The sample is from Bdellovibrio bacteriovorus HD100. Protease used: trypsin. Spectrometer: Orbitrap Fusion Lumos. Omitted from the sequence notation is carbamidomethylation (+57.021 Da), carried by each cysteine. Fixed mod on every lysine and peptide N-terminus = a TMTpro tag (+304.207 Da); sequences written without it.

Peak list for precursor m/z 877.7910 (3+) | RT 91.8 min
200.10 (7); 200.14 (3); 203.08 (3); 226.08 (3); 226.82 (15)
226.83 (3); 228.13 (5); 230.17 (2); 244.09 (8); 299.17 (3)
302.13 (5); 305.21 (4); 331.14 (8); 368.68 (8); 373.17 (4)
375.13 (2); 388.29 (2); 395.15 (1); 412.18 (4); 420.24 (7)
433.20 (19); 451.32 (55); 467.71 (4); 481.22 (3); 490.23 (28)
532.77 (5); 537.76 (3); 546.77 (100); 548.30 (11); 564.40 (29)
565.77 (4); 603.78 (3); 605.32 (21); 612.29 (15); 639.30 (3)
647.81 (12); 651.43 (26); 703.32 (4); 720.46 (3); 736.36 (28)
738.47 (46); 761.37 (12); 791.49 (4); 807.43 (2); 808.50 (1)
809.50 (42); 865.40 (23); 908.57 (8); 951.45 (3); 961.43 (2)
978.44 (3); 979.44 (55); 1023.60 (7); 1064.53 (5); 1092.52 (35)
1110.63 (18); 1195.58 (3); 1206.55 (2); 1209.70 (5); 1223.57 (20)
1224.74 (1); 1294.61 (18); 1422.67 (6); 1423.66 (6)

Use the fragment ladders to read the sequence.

Precursor record: m/z 877.7910 | charge 3+ | neutral mass 2630.351 Da.

y ions in order from the C-terminus, measured from water plus a proton (19.018):
y1 451.32: +432.30 = K(+304.21)
y2 564.40: +113.08 = L/I
y3 651.43: +87.03 = S
y4 738.47: +87.04 = S
y5 809.50: +71.03 = A
y6 908.57: +99.07 = V
y7 1023.60: +115.03 = D
y8 1110.63: +87.03 = S
y9 1209.70: +99.07 = V
Taking the last y ion from MH+ leaves 1421.66 = unidentified residues

b ladder, starting at 1.007 for a proton, read from the N-terminus:
b1 420.24: +419.23 = D with the terminal +304.21
b? 548.30: +128.06 = possibly Q, or A + G (order not shown)
b? 605.32: +57.02 = G
b? 736.36: +131.04 = M
b? 865.40: +129.04 = E
b? 979.44: +114.04 = N
b? 1092.52: +113.08 = L/I
b? 1223.57: +131.05 = M
b? 1294.61: +71.04 = A
b? 1422.67: +128.06 = Q

Together the steps give D{128.06}GMENLMAQVSDVASSLK, with each open stretch written as its mass. I and L are not distinguished.

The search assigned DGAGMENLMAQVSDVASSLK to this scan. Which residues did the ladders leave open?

- GA: calculated 128.059, observed 128.06
The whole peptide comes to 2630.354 Da, against 2630.351 measured.

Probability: 99%
Fragment ions: 200.10 AQ internal, 200.14 NL-CO internal, 203.08 MA internal, 226.08 EN-H2O internal, 228.13 NL internal, 244.09 EN internal, 299.17 AQV internal, 302.13 VSD internal, 305.21 tag ion, 331.14 MAQ internal, 373.17 SDVA internal, 375.13 MEN internal, 420.24 b1, 451.32 y1, 548.30 b3, 564.40 y2, 605.32 b4, 651.43 y3, 720.46 y4-H2O, 736.36 b5, 738.47 y4, 791.49 y5-H2O, 809.50 y5, 865.40 b6, 908.57 y6, 951.45 a7, 961.43 b7-H2O, 979.44 b7, 1023.60 y7, 1064.53 a8, 1092.52 b8, 1110.63 y8, 1195.58 a9, 1206.55 b9-NH3, 1209.70 y9, 1223.57 b9, 1294.61 b10, 1422.67 b11, 1423.66 b11 M+1